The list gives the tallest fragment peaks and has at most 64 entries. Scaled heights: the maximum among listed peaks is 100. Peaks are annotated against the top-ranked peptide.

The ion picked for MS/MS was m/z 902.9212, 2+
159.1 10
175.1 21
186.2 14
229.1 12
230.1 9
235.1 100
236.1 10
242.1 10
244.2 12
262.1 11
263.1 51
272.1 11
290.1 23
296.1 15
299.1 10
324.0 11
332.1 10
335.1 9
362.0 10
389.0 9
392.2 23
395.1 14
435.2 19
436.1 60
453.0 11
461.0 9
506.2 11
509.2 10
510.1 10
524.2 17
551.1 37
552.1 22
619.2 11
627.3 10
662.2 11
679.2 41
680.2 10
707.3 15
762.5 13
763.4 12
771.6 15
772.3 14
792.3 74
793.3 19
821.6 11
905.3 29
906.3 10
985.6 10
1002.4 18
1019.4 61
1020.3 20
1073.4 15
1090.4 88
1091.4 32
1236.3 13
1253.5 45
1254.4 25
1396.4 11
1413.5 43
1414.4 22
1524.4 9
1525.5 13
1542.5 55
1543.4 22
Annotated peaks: y1 (175.1), y2 (335.1), y3 (436.1), y4 (551.1), y5 (679.2), y6 (792.3), y7 (905.3), y8 (1019.4), y8++ (510.1), y9 (1090.4), y10 (1253.5), y10++ (627.3), y11 (1413.5), y11++ (707.3), y12 (1542.5), y13++ (821.6), b2 (263.1), b3 (392.2), y5-NH3 (662.2), y8-NH3 (1002.4), y9-NH3 (1073.4), y12-NH3 (1525.5), a2 (235.1), y5 isotope (680.2), y6 isotope (793.3), y7 isotope (906.3), y8 isotope (1020.3), y9 isotope (1091.4), y11 isotope (1414.4), y12 isotope (1543.4)
Sequence: YVEC[Carbamidomethyl]YANILKDTC[Carbamidomethyl]R
Conf.: confident, 99%
Next best: none in contention
Monoisotopic mass: 1803.8284 Da
Precursor mass error: -0.3 ppm
Share of listed intensity explained: 69%
Bond coverage: 13 of 13

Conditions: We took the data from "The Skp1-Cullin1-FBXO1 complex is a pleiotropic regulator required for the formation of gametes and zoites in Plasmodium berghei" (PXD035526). Organism of origin: Plasmodium berghei anka. Recorded for this sample: strain: ANKA; extract: anti-HA co-immunoprecipitation. The fragment scans are low resolution (about ±0.5 m/z).